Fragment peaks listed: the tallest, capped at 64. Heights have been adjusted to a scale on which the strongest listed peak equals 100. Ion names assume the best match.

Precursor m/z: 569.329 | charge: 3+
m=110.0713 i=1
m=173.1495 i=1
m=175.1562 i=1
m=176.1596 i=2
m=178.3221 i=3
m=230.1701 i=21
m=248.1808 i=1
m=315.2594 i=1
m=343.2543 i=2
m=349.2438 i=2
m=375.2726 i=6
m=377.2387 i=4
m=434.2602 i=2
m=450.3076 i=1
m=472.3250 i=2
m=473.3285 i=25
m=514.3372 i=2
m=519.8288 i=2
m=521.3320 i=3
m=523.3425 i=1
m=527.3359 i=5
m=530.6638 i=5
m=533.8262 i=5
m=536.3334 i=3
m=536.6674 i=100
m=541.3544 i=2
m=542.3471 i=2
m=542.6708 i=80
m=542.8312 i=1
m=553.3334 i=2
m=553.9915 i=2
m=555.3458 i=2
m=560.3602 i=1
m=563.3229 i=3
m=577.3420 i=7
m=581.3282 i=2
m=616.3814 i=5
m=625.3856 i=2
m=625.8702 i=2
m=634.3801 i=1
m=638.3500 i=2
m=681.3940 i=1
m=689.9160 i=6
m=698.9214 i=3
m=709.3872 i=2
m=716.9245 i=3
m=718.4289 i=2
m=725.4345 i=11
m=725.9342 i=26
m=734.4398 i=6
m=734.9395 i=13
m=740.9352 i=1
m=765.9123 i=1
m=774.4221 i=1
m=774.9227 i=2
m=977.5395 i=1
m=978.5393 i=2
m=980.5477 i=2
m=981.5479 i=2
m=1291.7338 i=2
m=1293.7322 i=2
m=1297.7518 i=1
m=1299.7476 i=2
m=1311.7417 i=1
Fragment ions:
- 230.1701: intact tag
- 349.2438: a1
- 377.2387: b1
- 434.2602: b2
- 450.3076: y4-98^2
- 473.3285: y2
- 514.3372: y6-98^2
- 533.8262: b6^2
- 536.6674: precursor-98^3
- 542.3471: y3-98
- 553.3334: a3
- 563.3229: y6^2
- 581.3282: b3
- 616.3814: y8-98^2
- 638.3500: b4
- 681.3940: a5
- 709.3872: b5
Interpretation: (+229.16)-FGFGAK(+229.16)S(+79.97)PK(+229.16), probability 99%
Modified residues: a TMT 6/10/11-plex tag on the N-terminus, a TMT 6/10/11-plex tag on K6, phosphorylation on S7 and a TMT 6/10/11-plex tag on K9
Explained intensity: 44%
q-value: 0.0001
Protein match: AHNAK nucleoprotein (Ahnak, E9Q616)

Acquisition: Organism: Mus musculus. Recorded for this sample: strain: C57BL/6J; material: quadriceps muscle; extract: TiO2 phosphopeptide enrichment (acetyl-lysine flow-through); sex: male; mixed groups: young, aged, aged + Corylin, pooled reference. The protease used was trypsin. Instrument of acquisition: Orbitrap Fusion Lumos.